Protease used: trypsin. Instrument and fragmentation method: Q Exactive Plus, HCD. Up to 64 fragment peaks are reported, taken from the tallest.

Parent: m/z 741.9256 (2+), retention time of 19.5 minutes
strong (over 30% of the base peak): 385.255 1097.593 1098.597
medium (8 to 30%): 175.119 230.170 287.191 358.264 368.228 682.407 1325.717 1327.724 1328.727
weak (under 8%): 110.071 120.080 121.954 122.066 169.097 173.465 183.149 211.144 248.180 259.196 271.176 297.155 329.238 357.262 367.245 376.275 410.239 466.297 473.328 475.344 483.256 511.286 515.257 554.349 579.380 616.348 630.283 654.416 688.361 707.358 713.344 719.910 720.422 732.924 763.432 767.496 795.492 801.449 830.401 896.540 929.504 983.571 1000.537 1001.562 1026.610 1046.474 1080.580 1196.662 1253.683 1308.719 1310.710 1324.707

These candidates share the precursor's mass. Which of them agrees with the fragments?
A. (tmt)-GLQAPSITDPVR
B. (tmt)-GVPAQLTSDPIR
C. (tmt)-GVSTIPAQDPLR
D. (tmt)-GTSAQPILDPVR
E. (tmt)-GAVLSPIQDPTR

B - (tmt)-GVPAQLTSDPIR.

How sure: near certain, 99%
Peaks accounted for: PA internal at 169.097, y1 at 175.119, PI-CO internal at 183.149, PI internal at 211.144, tag ion at 230.170, a1 at 259.196, y2-NH3 at 271.176, b1 at 287.191, PAQ internal at 297.155, a2 at 358.264, y3-H2O at 367.245, y3-NH3 at 368.228, y3 at 385.255, PAQL internal at 410.239, y4-NH3 at 483.256, PAQLT internal at 511.286, b4 at 554.349, a5 at 654.416, b5 at 682.407, y6 at 688.361, p-H2O++ at 732.924, a6 at 767.496, b6 at 795.492, y7 at 801.449, b7 at 896.540, y8 at 929.504, b8 at 983.571, y9 at 1000.537, b9-H2O at 1080.580, y10 at 1097.593, b9 at 1098.597, y11 at 1196.662
Another precursor seems to contribute: (tmt)-VHIPLSESSTDSIDGPADR/3 at m/z 742.38, with b2 at 466.297, y5 at 515.257, b3 at 579.380, y6 at 630.283, y8 at 830.401, y10 at 1046.474